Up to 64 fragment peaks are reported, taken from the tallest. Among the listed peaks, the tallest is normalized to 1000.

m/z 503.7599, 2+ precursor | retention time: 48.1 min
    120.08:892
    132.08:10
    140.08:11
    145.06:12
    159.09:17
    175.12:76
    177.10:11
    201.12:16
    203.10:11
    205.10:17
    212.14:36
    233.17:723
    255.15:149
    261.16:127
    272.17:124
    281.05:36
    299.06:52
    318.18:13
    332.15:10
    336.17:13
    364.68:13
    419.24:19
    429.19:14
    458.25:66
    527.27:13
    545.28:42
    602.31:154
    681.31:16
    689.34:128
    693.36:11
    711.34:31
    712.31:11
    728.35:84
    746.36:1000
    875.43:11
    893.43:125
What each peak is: 175.12 = y1 | 272.17 = y2 | 458.25 = y3 | 545.28 = y4 | 602.31 = y5 | 689.34 = y6 | 746.36 = y7 | 893.43 = y8 | 261.16 = b2 | 318.18 = b3 | 255.15 = y2-NH3 | 527.27 = y4-H2O | 336.17 = y6-H2O++ | 728.35 = y7-H2O | 364.68 = y7-H2O++ | 233.17 = a2 | 145.06 = int GS | 177.10 = int FG-CO | 205.10 = int FG | 120.08 = immonium F | 159.09 = immonium W
Peptide matches:
- LFGSGSWPR [0.99]
Mods: none
Formula: C47H67N13O12
Calculated mass: 1005.5032 Da
Precursor error: +2.0 ppm
Intensity explained: 93%
Protein match: Beta-hexosaminidase subunit alpha (HEXA, P06865)
Stretches of unproven order: none

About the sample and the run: Sample origin: Homo sapiens. Ion dissociation was performed by HCD.